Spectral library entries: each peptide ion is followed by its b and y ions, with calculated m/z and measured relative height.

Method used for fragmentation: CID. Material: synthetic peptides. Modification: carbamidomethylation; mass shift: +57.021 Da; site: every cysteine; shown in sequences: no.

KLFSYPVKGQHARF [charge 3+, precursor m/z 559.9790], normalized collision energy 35
166.09	4	y1
195.13	1	b3++
197.12	3	y3++
238.65	1	b4++
242.19	3	b2
265.65	2	y4++
322.19	1	y2
358.19	6	y6++
368.71	1	b6++
389.25	2	b3
393.22	3	y3
422.23	8	y7++
471.77	2	y8++
476.29	3	b4
482.29	1	b8++
520.29	13	y9++
530.28	6	y4
601.83	6	y10++
639.35	6	b5
643.36	2	b11++
645.34	26	y11++
658.34	8	y5
678.87	1	b12++
715.36	17	y6
718.88	100	y12++
736.40	1	b6
756.93	58	b13++
775.42	100	y13++
835.47	7	b7
843.46	5	y7
942.53	1	y8
963.57	3	b8
1020.59	1	b9
1039.58	3	y9
1148.65	1	b10
1289.67	1	y11

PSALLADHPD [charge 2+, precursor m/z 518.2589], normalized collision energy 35
185.09	23	b2
231.10	24	y2
256.13	15	b3
334.16	2	y6++
368.16	9	y3
369.21	22	b4
403.21	19	b8++
451.74	100	b9++
469.73	4	y9++
482.30	28	b5
483.18	28	y4
553.33	10	b6
554.22	46	y5
667.30	42	y6
668.36	20	b7
780.39	16	y7
805.42	29	b8
851.43	22	y8
902.47	11	b9
938.46	13	y9

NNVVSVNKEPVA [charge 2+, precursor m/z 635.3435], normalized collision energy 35
189.12	1	y2
229.09	10	b2
286.18	25	y3
328.16	27	b3
329.18	4	y6++
415.22	2	y4
422.23	1	y8++
427.23	14	b4
428.24	2	b8++
492.76	3	b9++
514.26	3	b5
521.30	1	y10++
541.29	38	b10++
543.31	6	y5
578.32	4	y11++
590.82	100	b11++
613.33	10	b6
657.36	16	y6
727.37	3	b7
756.43	7	y7
843.46	32	y8
855.47	4	b8
942.53	37	y9
984.51	66	b9
1041.59	4	y10
1081.56	1	b10
1155.64	1	y11
1180.63	1	b11

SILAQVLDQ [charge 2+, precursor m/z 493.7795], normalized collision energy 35
147.08	15	y1
201.12	10	b2
262.10	45	y2
314.21	20	b3
375.19	64	y3
385.24	26	b4
474.26	100	y4
513.30	55	b5
602.31	21	y5
612.37	56	b6
673.35	12	y6
725.46	52	b7
786.44	7	y7
840.48	31	b8

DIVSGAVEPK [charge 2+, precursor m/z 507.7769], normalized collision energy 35
147.11	1	y1
229.12	45	b2
244.17	12	y2
272.16	1	y5++
328.19	27	b3
344.19	1	y7++
373.21	17	y3
393.72	18	y8++
415.22	14	b4
450.26	2	y9++
472.24	10	b5
472.28	10	y4
543.28	13	b6
543.31	13	y5
600.34	27	y6
642.35	19	b7
687.37	83	y7
771.39	15	b8
786.44	100	y8
868.44	1	b9
899.52	1	y9

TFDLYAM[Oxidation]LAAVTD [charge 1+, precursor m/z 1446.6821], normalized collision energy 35
589.32	1	y6
640.30	1	b5
711.33	1	b6
736.35	3	y7
807.39	1	y8
858.37	2	b7
970.46	1	y9
971.45	7	b8
1042.49	14	b9
1083.54	1	y10
1113.53	33	b10
1198.57	1	y11
1212.60	100	b11
1313.64	26	b12
1345.63	2	y12

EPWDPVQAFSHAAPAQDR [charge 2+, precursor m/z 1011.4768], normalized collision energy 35
290.15	1	y2
413.18	1	b3
418.20	1	y3
476.73	1	y9++
489.24	1	y4
528.21	2	b4
550.27	1	y10++
585.79	1	y11++
586.29	38	y5
625.26	1	b5
649.82	1	y12++
657.33	18	y6
683.31	1	b12++
699.35	1	y13++
718.83	1	b13++
724.33	1	b6
728.37	11	y7
747.88	100	y14++
767.36	1	b14++
805.39	14	y15++
852.39	2	b7
865.43	9	y8
866.91	3	b16++
898.43	18	y16++
923.43	2	b8
924.42	1	b17++
946.96	25	y17++
952.46	13	y9
1070.49	2	b9
1099.53	11	y10
1157.53	1	b10
1170.57	10	y11
1294.59	3	b11
1298.62	7	y12
1365.62	6	b12
1397.69	1	y13
1436.66	11	b13
1494.74	15	y14
1533.71	1	b14
1609.77	2	y15
1732.81	1	b16
1795.85	1	y16
1847.83	2	b17

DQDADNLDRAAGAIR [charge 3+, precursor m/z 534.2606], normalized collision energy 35
175.12	1	y1
244.09	11	b2
244.15	11	y5++
288.20	1	y2
357.72	2	y7++
359.12	5	b3
359.24	5	y3
415.24	4	y8++
416.26	12	y4
430.16	2	b4
471.78	2	y9++
487.30	4	y5
528.80	7	y10++
545.18	1	b5
557.74	5	b10++
558.34	1	y6
586.31	16	y11++
593.26	9	b11++
621.77	21	b12++
621.83	21	y12++
657.29	1	b13++
659.23	1	b6
679.34	100	y13++
713.83	1	b14++
714.44	1	y7
743.37	1	y14++
772.31	1	b7
887.34	1	b8
942.55	1	y9
1114.48	1	b10
1171.62	1	y11

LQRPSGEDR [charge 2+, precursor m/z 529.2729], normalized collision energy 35
175.12	33	y1
242.15	14	b2
248.16	1	b4++
282.12	2	y5++
290.15	25	y2
320.18	2	b6++
330.65	4	y6++
384.70	1	b7++
398.25	33	b3
419.19	6	y3
472.73	8	y8++
476.21	22	y4
495.30	12	b4
563.24	14	y5
582.34	11	b5
639.36	3	b6
660.29	46	y6
768.40	41	b7
816.40	1	y7
883.43	100	b8
944.45	1	y8

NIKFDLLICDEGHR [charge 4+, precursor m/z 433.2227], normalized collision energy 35
166.75	1	y4+++
175.12	1	y1
185.10	1	y3++
205.09	1	y5+++
228.13	4	b2
252.15	1	b4++
258.44	1	y6+++
296.13	15	y7+++
307.14	1	y5++
309.67	2	b5++
312.18	1	y2
333.83	25	y8+++
356.23	1	b3
366.21	10	b6++
369.20	2	y3
371.52	4	y9+++
387.15	36	y6++
409.86	4	y10+++
422.75	11	b7++
443.70	100	y7++
458.89	4	y11+++
479.29	4	b8++
498.24	2	y4
500.24	54	y8++
501.59	42	y12+++
503.30	1	b4
519.26	1	b13+++
539.28	9	y13+++
556.78	5	y9++
559.31	1	b9++
613.27	4	y5
614.29	2	y10++
616.82	1	b10++
618.32	6	b5
681.34	1	b11++
687.83	1	y11++
709.85	1	b12++
731.41	21	b6
751.87	1	y12++
773.30	2	y6
778.38	1	b13++
808.42	1	y13++
844.49	5	b7
957.58	1	b8
1117.61	1	b9

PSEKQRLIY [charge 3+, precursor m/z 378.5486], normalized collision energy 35
182.08	24	y1
185.09	7	b2
221.62	1	b4++
285.65	1	b5++
295.17	2	y2
314.13	1	b3
346.71	1	y5++
363.70	25	b6++
408.25	1	y3
410.76	3	y6++
420.24	10	b7++
442.23	1	b4
475.28	4	y7++
476.78	100	b8++
518.79	32	y8++
564.35	1	y4
570.29	1	b5
692.41	1	y5
726.39	1	b6
820.50	1	y6
839.47	1	b7

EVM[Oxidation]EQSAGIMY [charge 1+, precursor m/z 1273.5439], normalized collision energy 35
376.15	4	b3
426.21	2	y3
483.23	1	y4
505.20	11	b4
554.26	3	y5
633.25	9	b5
641.30	4	y6
720.29	8	b6
769.35	7	y7
791.32	18	b7
848.35	21	b8
898.40	30	y8
961.43	100	b9
1045.43	2	y9
1092.47	34	b10

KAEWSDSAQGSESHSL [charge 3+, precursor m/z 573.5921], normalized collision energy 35
200.14	2	b2
219.13	2	y2
222.12	1	y4++
258.13	1	b4++
286.64	1	y5++
301.65	1	b5++
329.18	6	b3
330.15	6	y6++
356.19	6	y3
358.66	16	y7++
359.16	5	b6++
402.68	6	b7++
422.69	32	y8++
438.20	21	b8++
443.22	31	y4
458.21	8	y9++
501.73	4	y10++
502.23	78	b9++
515.26	15	b4
530.74	23	b10++
559.24	7	y11++
572.27	1	y5
602.29	6	b5
602.76	6	y12++
638.78	27	b12++
659.30	25	y6
682.29	8	b13++
695.80	6	y13++
716.32	100	y7
717.32	37	b6
750.82	16	b14++
760.32	2	y14++
794.34	27	b15++
804.35	18	b7
844.38	18	y8
875.39	42	b8
915.42	2	y9
1002.45	1	y10
1003.45	11	b9
1060.47	3	b10
1117.48	1	y11
1147.50	1	b11
1204.51	1	y12

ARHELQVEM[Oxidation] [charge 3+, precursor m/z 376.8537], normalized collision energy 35
166.05	14	y1
183.11	1	b3++
228.15	1	b2
247.63	1	b4++
295.10	2	y2
304.17	2	b5++
365.20	16	b3
368.20	17	b6++
394.16	1	y3
417.73	26	b7++
482.25	100	b8++
494.25	1	b4
522.22	1	y4
529.26	1	y8++
607.33	1	b5
635.31	1	y5
735.39	1	b6
764.35	1	y6
834.46	1	b7